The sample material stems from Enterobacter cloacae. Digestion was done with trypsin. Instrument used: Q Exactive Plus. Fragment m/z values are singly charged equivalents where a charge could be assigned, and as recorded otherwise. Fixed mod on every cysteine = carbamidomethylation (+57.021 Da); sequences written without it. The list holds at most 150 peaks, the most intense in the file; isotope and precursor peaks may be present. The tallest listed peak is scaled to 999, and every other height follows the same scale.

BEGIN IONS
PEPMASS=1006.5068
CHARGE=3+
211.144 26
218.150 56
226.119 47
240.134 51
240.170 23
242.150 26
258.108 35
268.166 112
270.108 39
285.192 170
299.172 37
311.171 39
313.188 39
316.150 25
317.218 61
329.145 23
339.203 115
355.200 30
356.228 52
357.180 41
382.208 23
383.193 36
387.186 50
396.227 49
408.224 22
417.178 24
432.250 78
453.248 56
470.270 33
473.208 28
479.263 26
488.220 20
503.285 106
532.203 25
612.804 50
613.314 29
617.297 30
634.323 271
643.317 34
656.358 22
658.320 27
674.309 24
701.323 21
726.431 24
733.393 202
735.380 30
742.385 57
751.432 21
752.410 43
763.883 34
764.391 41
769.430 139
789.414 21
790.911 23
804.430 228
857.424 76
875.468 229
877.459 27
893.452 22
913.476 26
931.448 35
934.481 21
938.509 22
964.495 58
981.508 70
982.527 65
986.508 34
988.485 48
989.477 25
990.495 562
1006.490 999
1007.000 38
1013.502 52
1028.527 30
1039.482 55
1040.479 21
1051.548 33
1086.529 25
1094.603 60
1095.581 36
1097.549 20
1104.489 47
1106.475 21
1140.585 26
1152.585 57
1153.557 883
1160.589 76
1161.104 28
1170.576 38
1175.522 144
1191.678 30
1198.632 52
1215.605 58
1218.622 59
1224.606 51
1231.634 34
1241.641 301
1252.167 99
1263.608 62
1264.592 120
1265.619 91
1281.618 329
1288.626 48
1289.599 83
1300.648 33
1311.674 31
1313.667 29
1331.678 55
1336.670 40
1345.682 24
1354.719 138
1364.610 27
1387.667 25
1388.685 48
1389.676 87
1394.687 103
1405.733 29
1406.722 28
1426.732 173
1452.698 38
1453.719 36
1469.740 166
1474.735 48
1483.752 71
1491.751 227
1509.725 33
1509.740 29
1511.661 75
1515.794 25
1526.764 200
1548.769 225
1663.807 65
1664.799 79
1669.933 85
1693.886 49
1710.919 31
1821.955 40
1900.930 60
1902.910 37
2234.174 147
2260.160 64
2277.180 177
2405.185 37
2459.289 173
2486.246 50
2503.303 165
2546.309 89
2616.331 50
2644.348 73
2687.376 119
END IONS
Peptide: LAQEK(+43.01)RPDLM(+15.99)IDGPLQYDAAVMADVAK (0.45); alternatively IAQEK(+43.01)RPDLM(+15.99)IDGPLQYDAAVMADVAK (0.45)
The I/L forms fit the peaks equally well.
Measured neutral mass: 3016.499 Da
Labelled peaks under the best match:
int. PL 211.144
y2 218.150
int. LQ 242.150
int. QE 258.108
int. GPL 268.166
int. DGP 270.108
a3 285.192
b3 313.188
y3 317.218
int. AQE 329.145
int. PLQ 339.203
int. DAAV 357.180
int. IDGP 383.193
int. GPLQ 396.227
int. VMAD 417.178
y4 432.250
int. PDLM(+15.99) 473.208
y5 503.285
b10-NH3++ 612.804
y6-NH3 617.297
y6 634.323
y7 733.393
b12++ 735.380
b6-H2O 751.432
b6-NH3 752.410
b13++ 763.883
b13++ 13C 764.391
b6 769.430
y8 804.430
y9 875.468
b8-NH3 964.495
b8 981.508
y10 990.495
b9 1094.603
y11 1153.557
b10-NH3 1224.606
b10 1241.641
y12-H2O 1263.608
y12-NH3 1264.592
y12 1281.618
b11 1354.719
y13 1394.687
y26++ 1452.698
b12 1469.740
y14-NH3 1474.735
y14 1491.751
b13-NH3 1509.725
b13 1526.764
y15 1548.769
y16 1663.807
y16 13C 1664.799
y22 2405.185